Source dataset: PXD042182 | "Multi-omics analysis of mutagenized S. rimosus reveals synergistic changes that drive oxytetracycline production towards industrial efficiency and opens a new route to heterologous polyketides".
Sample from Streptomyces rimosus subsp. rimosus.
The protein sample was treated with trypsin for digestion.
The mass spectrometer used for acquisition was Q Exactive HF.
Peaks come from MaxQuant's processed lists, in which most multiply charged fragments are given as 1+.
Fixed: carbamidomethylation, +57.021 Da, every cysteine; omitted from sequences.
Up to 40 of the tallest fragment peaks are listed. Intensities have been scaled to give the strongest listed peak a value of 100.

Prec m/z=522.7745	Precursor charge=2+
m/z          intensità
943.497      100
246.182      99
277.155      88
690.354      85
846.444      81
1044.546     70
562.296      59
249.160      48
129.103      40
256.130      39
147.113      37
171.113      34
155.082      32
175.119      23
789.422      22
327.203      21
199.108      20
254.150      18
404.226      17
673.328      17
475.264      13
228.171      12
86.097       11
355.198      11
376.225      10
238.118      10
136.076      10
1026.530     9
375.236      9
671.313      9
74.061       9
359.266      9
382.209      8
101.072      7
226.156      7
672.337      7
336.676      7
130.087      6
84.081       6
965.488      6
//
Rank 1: TPGVQSAGATR (very strong, 99%)
Molecular formula: C42H73N15O16
Backbone bonds with an ion: 8 of 10
Source protein: Thermophilic serine proteinase (SRIMR7_31970, A0ABY3Z8Z8)
Protein positions: 104-114
Neutral mass: 1043.534 Da
Order not shown by the fragments: G8-T10
Peak labels: 74.061 = a1; 101.072 = Imm-Q; 155.082 = internal PG; 171.113 = a2; 175.119 = y1; 199.108 = b2; 238.118 = b3-H2O; 254.150 = internal PGV; 256.130 = b3; 327.203 = a4; 336.676 = y7-H2O++; 355.198 = b4; 382.209 = internal PGVQ; 404.226 = y4; 475.264 = y5; 562.296 = y6; 672.337 = y7-H2O; 673.328 = y7-NH3; 690.354 = y7; 789.422 = y8; 846.444 = y9; 943.497 = y10; 1044.546 = precursor